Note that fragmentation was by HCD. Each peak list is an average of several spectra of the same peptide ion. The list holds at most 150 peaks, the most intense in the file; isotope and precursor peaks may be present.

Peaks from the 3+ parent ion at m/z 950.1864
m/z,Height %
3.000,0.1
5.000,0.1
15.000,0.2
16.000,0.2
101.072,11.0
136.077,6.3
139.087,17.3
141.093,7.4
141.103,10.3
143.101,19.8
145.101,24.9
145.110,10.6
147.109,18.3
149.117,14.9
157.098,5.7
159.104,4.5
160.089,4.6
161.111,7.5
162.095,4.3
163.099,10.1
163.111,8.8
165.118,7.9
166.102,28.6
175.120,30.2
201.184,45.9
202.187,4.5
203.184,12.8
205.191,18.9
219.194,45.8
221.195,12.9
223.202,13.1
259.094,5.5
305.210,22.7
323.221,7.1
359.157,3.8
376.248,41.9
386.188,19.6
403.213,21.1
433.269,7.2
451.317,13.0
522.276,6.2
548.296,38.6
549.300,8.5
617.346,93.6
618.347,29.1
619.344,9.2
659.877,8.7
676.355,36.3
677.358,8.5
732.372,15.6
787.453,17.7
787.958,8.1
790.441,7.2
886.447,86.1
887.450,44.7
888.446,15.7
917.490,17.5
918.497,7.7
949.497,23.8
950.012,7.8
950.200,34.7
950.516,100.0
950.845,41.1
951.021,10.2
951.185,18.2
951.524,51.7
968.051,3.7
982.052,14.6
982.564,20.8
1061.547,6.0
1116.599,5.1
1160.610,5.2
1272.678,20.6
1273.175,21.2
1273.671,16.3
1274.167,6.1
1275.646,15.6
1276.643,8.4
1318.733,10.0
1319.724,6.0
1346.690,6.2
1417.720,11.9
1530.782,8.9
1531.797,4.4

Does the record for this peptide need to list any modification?
Yes. The peptide carries the following: an iTRAQ 8-plex tag on the N-terminus, an iTRAQ 8-plex tag on K14 and deamidation on N17.

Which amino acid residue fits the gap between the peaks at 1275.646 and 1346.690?
Spacing 71.044 -> alanine (A), residue mass 71.037.

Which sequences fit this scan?
(itraq8)-AGDQIQSGVDAAIK(itraq8)PGN(deam)TLPMR
Match probability: 99%

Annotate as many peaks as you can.
101.07 -> Imm-Q, 157.10 -> internal GV, 175.12 -> y1, 305.21 -> tag ion, 359.16 -> internal SGVD, 376.25 -> b1, 386.19 -> y3-NH3, 403.21 -> y3, 433.27 -> b2, 548.30 -> b3, 549.30 -> b3 13C, 617.35 -> y5, 618.35 -> y5 13C, 619.34 -> y5 13C2, 659.88 -> y9²⁺, 676.36 -> b4, 677.36 -> b4 13C, 732.37 -> y6, 787.45 -> y12²⁺, 787.96 -> y12²⁺ 13C, 886.45 -> y8, 887.45 -> y8 13C, 888.45 -> y8 13C2, 917.49 -> b6, 918.50 -> b6 13C, 982.05 -> b14²⁺, 982.56 -> b14²⁺ 13C, 1061.55 -> b8, 1116.60 -> b17²⁺, 1160.61 -> b9, 1275.65 -> b10, 1276.64 -> b10 13C, 1318.73 -> y9, 1319.72 -> y9 13C, 1346.69 -> b11, 1417.72 -> b12, 1530.78 -> b13, 1531.80 -> b13 13C

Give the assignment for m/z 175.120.
The ion y1 accounts for m/z 175.120: the last residue (R), charge 1+.